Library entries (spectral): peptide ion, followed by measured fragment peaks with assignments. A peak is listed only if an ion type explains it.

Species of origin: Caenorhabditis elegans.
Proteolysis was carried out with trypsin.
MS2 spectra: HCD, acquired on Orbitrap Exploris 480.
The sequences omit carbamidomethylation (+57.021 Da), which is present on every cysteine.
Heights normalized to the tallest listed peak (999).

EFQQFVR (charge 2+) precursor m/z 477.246
120.080	643	F immonium
175.118	770	y1
249.122	643	a2
257.123	81	internal-QQ
257.157	54	y2-NH3
259.106	362	b2-H2O
274.186	444	y2
276.132	146	internal-FQ
277.115	54	b2
339.189	40	y5++
387.163	358	b3-H2O
421.254	777	y3
531.302	96	y4-H2O
532.287	250	y4-NH3
549.311	999	y4
660.343	497	y5-NH3
677.369	772	y5
824.441	61	y6
How sure: confident

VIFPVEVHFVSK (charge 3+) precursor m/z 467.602
120.080	999	F immonium
129.101	246	y1-H2O
130.086	148	y1-NH3
147.113	207	y1
169.133	234	internal-PV-CO
185.164	812	a2
197.128	184	internal-PV
213.158	344	b2
217.133	94	internal-FP-CO
234.144	232	y2
245.129	168	internal-FP
261.158	75	internal-IF
521.286	403	y9++
594.822	138	y10++
617.330	98	y5
716.412	110	y6
827.428	95	y7-H2O
845.454	206	y7
944.518	244	y8
How sure: confident